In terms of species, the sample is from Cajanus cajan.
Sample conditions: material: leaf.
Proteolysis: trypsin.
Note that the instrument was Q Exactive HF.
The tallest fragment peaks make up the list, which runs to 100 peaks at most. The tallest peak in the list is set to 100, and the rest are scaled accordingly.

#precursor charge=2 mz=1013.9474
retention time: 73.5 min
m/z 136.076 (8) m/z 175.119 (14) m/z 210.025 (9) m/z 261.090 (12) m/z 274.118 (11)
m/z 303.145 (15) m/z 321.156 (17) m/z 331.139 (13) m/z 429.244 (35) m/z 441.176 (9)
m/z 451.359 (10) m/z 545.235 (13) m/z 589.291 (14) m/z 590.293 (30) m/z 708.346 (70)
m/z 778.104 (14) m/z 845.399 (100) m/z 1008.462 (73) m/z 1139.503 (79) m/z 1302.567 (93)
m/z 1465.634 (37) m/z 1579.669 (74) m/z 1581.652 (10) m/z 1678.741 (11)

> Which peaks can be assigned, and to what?
175.12 → y1
708.35 → y7
845.40 → y8
1008.46 → y9
1139.50 → y10
1302.57 → y11
1465.63 → y12
1579.67 → y13
1678.74 → y14
331.14 → b4-H2O
545.24 → b6-NH3
441.18 → internal NYY
136.08 → immonium Y

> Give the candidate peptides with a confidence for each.
1. GGSFVNYYMYHGGTNFGR [very high]

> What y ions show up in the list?
y1, y7, y8, y9, y10, y11, y12, y13 and y14.